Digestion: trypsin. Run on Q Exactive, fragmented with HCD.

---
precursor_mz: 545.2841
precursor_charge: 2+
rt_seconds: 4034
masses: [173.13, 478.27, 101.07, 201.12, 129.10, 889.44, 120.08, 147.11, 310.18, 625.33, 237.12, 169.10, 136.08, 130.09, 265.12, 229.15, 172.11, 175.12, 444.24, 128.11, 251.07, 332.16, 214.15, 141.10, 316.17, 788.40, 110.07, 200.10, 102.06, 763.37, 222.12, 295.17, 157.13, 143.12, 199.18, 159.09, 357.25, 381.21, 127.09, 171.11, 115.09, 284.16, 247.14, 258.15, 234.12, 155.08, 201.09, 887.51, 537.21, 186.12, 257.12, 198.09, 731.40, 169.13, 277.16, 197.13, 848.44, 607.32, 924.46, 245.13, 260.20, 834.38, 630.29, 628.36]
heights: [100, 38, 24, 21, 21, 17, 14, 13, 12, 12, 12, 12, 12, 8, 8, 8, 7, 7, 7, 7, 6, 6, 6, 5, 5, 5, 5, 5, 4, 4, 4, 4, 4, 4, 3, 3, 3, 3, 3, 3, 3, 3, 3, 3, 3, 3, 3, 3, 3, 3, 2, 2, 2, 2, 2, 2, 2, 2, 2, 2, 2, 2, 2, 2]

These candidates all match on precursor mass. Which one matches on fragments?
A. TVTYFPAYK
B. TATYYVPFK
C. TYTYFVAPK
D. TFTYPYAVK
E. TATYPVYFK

A - TVTYFPAYK. Matched b and y fragment ions: 8 for A, 1 for B, 2 for C, 1 for D and 1 for E.

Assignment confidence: 99%
Identified fragments:
147.11 y1
310.18 y2
381.21 y3
478.27 y4
625.33 y5
788.40 y6
889.44 y7
201.12 b2
129.10 y1-H2O
130.09 y1-NH3
284.16 b3-H2O
173.13 a2
141.10 internal-PA-CO
169.10 internal-PA
237.12 internal-TY-CO
245.13 internal-FP
265.12 internal-TY
316.17 internal-FPA
332.16 internal-PAY
120.08 imm(F)
136.08 imm(Y)